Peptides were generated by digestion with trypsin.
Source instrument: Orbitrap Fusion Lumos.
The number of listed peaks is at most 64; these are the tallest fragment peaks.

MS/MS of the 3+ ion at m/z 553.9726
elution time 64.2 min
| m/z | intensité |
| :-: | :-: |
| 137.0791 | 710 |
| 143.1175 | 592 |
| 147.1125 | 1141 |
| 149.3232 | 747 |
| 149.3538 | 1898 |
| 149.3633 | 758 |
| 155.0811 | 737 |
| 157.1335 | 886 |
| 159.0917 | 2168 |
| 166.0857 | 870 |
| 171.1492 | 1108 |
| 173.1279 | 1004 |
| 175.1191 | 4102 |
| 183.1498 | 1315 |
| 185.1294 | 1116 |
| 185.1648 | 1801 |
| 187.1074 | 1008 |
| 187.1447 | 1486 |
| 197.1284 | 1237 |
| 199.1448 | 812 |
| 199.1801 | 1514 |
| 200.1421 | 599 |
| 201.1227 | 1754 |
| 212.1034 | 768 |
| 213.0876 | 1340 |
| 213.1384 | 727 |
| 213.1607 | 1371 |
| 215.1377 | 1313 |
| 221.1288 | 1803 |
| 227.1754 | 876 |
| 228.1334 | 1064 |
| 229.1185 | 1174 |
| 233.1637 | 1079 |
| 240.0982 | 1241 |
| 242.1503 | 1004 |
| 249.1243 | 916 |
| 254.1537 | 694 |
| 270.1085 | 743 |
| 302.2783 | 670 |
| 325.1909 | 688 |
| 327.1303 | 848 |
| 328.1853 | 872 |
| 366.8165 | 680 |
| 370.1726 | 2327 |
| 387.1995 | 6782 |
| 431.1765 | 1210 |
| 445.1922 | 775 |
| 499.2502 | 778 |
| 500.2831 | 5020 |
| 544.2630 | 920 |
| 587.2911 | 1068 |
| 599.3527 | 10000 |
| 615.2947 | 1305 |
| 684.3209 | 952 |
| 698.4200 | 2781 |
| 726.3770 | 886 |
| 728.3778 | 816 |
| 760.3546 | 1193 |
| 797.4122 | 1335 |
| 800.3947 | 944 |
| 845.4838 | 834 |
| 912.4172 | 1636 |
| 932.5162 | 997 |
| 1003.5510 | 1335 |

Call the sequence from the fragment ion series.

The neutral mass calculated from the precursor m/z 553.9726 and charge 3+ is 1658.896 Da.

y series read C-terminus first; origin at water plus a proton (19.018):
y1 175.1191: +156.1013 = R
y3 387.1995: +212.0804 = perhaps D + P (order unknown)
y4 500.2831: +113.0836 = L/I
y5 599.3527: +99.0696 = V
y6 698.4200: +99.0673 = V
y7 845.4838: +147.0638 = F
y8 932.5162: +87.0324 = S
y9 1003.5510: +71.0348 = A
MH+ exceeds the last y ion by 656.35, corresponding to an open gap

b ladder (N-terminus first), start = proton (1.007):
b2 215.1377: +214.1304 = perhaps L/I + T (order unknown)
b4 445.1922: +230.0545 = a mass that would fit D + D
b5 544.2630: +99.0708 = V
b7 728.3778: +184.1148 = perhaps A + L/I (order unknown)

Between the cleavages of b 544.2630 and y 1003.5510, by the precursor mass: 113.10 = L/I

From these steps alone: {214.1304}{230.0545}VLASFVVL{212.0804}R. Read L as L or I.

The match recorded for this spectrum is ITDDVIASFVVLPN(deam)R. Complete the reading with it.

214.1304 Da is IT, whose residues add up to 214.132.
230.0545 Da is DD, whose residues add up to 230.054.
212.0804 Da is PN(deam), whose residues add up to 212.080.
Total: 1658.888 Da calculated, 1658.896 Da from the precursor.

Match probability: 0.98
Fragment ions:
157.1335	internal-IA-CO
171.1492	internal-VV-CO
175.1191	y(1)+
185.1294	internal-IA
185.1648	internal-VI-CO
187.1447	a(2)+
197.1284	b(2)-H2O+
199.1448	internal-VV
213.0876	internal-PN(deam)
213.1607	internal-VI
215.1377	b(2)+
328.1853	internal-DVI
370.1726	y(3)-NH3+
387.1995	y(3)+
431.1765	internal-TDDV
445.1922	b(4)+
500.2831	y(4)+
544.2630	b(5)+
599.3527	y(5)+
698.4200	y(6)+
728.3778	b(7)+
797.4122	b(8)-H2O+
845.4838	y(7)+
932.5162	y(8)+
1003.5510	y(9)+